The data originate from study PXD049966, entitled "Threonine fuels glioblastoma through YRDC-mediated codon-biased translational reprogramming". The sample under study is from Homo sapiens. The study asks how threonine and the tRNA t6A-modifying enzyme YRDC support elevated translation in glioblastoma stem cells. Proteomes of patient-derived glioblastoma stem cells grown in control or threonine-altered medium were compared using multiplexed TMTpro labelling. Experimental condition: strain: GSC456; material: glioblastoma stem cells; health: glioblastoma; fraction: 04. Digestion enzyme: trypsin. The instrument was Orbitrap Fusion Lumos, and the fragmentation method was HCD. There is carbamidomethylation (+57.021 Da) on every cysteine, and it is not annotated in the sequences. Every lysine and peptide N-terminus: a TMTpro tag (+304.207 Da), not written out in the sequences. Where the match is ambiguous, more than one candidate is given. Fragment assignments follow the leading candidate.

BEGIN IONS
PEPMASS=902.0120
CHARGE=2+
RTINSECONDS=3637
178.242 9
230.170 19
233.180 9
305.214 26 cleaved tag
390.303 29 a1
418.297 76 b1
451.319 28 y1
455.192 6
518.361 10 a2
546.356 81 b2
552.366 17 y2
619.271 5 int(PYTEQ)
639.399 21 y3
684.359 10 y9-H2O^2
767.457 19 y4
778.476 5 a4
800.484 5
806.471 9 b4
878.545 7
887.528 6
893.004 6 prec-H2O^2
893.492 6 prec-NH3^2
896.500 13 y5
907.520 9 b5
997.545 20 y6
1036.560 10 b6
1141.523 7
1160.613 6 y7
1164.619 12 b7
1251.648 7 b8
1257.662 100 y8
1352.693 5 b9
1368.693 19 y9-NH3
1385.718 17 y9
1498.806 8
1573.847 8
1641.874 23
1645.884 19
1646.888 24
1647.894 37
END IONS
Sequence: IQPYTEQSTK
Confidence in the match: very strong, 99%
Calculated mass: 1802.0071 Da | Cleavages seen: 9 of 9 | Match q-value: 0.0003 | From protein: Dyslexia-associated protein KIAA0319-like protein (KIAA0319L, Q8IZA0) | Position in protein: 831-840 | Taxon: Homo sapiens | Neutral mass: 1802.009 Da | Residues the ladder does not order: none